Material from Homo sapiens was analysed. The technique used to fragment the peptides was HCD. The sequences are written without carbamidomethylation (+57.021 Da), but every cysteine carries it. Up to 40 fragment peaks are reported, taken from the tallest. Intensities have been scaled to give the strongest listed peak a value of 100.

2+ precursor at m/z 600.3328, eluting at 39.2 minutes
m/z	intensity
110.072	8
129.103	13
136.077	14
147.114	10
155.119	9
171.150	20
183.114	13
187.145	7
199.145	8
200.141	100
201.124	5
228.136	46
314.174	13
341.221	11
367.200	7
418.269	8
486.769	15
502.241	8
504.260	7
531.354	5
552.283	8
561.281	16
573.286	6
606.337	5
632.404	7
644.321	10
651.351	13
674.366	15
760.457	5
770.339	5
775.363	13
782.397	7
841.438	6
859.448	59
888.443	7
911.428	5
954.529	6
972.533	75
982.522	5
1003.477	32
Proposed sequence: NILGQIGHGYK
ID confidence: confident
Also possible: none
Monoisotopic mass: 1198.6459 Da; Matched intensity: 62%; Taxon: Homo sapiens; Observed mass: 1198.651 Da; Residues whose order the peaks leave open: N1-I2, G4-Q5, G9-Y10
Ion assignments: imm(H) = 110.07 | y(1)-H2O = 129.10 | imm(Y) = 136.08 | y(1) = 147.11 | a(2) = 200.14 | b(2) = 228.14 | b(3) = 341.22 | y(3) = 367.20 | y(9) 2+ = 486.77 | y(4) = 504.26 | y(5) = 561.28 | y(6) = 674.37 | y(8) = 859.45 | y(9) = 972.53